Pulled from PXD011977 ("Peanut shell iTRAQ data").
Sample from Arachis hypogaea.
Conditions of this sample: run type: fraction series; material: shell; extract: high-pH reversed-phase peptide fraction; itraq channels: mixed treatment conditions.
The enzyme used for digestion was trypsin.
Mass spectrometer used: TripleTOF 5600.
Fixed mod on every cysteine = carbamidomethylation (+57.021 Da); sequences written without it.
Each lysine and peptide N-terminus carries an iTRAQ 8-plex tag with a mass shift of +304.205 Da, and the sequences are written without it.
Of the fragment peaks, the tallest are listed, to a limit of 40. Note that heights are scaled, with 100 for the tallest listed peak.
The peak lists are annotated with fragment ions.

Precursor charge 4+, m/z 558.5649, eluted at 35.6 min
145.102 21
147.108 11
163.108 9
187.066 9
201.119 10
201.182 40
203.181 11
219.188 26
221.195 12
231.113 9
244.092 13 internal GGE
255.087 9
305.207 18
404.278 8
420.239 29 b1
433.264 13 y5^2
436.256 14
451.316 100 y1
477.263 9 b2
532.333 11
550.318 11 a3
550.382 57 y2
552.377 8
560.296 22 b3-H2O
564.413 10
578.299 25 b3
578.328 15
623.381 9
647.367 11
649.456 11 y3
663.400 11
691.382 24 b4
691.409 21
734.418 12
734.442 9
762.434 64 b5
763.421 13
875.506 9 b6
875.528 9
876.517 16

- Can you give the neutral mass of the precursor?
  Using (m/z − 1.00728) × 4, the mass is 2230.230 Da.

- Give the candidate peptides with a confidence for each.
  N(+0.98)GTLAIFTGGEESVVK, secure, 99%

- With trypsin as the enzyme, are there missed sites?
  No missed cleavages.

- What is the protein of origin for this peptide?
  3-hydroxyisobutyrate dehydrogenase-like 1, mitochondrial (Ahy_A03g014502, A0A445DY80), residues 164 to 179.

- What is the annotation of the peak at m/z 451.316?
  That's y1 at m/z 451.316, in other words the last residue (K), charge 1+.